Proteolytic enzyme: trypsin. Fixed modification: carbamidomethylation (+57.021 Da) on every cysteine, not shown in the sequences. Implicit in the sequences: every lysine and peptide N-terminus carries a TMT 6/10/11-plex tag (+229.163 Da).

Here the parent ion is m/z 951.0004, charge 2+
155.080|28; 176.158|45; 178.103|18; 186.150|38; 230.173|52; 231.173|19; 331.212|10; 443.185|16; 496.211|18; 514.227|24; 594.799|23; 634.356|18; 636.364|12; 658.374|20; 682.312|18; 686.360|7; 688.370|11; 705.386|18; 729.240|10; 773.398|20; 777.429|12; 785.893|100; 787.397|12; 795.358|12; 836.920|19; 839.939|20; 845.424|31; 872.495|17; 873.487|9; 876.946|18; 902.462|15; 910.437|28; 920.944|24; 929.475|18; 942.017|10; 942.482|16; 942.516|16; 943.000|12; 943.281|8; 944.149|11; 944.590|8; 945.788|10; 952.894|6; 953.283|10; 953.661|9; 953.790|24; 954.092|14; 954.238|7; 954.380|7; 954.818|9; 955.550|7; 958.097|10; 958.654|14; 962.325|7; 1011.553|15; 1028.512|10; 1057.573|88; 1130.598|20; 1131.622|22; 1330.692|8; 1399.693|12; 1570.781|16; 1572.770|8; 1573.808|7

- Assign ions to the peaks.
  b1: 331.21
internal PGSNS: 443.19
y3: 634.36
b5: 686.36
y4-NH3: 688.37
y4: 705.39
b6: 773.40
y14++: 785.89
y6: 873.49
parent-H2O++: 942.02
parent-NH3++: 942.48
y7-H2O: 942.52
b9: 1028.51
y8: 1057.57
y12-NH3: 1399.69
y14: 1570.78

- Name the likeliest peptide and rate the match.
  {"TPGSNSAPSPAAEEK": "very strong, 98%"}

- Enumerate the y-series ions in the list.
  y3, y4, y6, y8 and y14.

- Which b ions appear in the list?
  b1, b5, b6 and b9.